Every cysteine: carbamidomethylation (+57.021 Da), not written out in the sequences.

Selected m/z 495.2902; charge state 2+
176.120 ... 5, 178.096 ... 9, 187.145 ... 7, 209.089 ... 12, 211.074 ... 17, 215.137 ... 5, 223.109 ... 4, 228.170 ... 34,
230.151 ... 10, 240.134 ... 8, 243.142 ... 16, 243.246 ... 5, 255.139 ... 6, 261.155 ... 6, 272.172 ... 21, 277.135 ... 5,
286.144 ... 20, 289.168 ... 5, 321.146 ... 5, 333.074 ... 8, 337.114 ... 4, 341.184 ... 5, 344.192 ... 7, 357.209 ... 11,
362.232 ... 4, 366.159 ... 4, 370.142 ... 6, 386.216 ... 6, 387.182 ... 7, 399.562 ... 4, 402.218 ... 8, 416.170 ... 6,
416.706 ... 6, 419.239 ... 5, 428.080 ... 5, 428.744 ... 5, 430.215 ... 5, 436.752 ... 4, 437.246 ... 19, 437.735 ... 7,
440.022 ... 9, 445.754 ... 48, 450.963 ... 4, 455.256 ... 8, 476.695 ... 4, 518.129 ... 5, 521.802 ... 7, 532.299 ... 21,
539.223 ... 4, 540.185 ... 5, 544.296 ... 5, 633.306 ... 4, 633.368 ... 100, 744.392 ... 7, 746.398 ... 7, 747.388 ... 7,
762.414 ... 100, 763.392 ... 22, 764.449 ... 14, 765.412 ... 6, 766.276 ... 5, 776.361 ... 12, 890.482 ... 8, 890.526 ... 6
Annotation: 187.145 internal TI-28; 215.137 internal TI; 228.170 b2; 272.172 y2; 357.209 b3; 402.218 y3-17; 419.239 y3; 436.752 y7-18(2+); 437.246 y7-17(2+); 445.754 y7(2+); 633.368 y5; 744.392 y6-18; 762.414 y6; 890.526 y7
Proposed sequence: VKETIFPR
Confidence: probable
PTMs: none
Bonds covered: 5 of 7
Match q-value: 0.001
Observed mass: 988.566 Da
Order taken from the database: T4-I5, P7-R8

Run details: The digestion used trypsin.